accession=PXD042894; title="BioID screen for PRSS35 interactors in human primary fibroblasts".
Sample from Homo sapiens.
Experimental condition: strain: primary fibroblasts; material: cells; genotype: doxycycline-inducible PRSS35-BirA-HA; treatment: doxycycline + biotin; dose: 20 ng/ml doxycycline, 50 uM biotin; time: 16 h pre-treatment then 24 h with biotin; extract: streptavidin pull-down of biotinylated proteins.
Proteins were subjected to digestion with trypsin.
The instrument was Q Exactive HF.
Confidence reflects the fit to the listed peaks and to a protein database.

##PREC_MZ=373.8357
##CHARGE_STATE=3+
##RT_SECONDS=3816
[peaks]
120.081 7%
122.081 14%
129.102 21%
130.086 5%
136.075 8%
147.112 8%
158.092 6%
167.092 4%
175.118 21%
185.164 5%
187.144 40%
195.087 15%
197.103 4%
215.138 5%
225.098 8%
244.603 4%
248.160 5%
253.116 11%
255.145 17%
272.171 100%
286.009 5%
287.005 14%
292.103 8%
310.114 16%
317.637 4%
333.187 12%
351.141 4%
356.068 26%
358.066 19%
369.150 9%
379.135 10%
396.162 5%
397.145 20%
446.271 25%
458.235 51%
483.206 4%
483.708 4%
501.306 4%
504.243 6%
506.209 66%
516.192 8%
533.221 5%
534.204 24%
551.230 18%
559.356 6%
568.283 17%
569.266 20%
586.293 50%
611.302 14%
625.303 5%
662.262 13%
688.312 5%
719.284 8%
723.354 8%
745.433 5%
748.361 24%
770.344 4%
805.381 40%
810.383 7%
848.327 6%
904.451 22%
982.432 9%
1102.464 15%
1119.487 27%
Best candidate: DSGHPGHAEGR
Posterior probability: 90%
Alternative assignments: none found
Modified residues: none | Matched intensity: 13% | Bonds covered: 3 of 10 | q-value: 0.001 | Source protein: Probable tRNA (uracil-O(2)-)-methyltransferase (TRMT44, Q8IYL2) | Species: Homo sapiens
Peak assignments: 175.118 (y1 +R) | 723.354 (y7) | 397.145 (b4) | 551.230 (b6 +PG) | 158.092 (y1-NH3) | 379.135 (b4-H2O) | 533.221 (b6-H2O) | 369.150 (a4) | 1119.487 (precursor)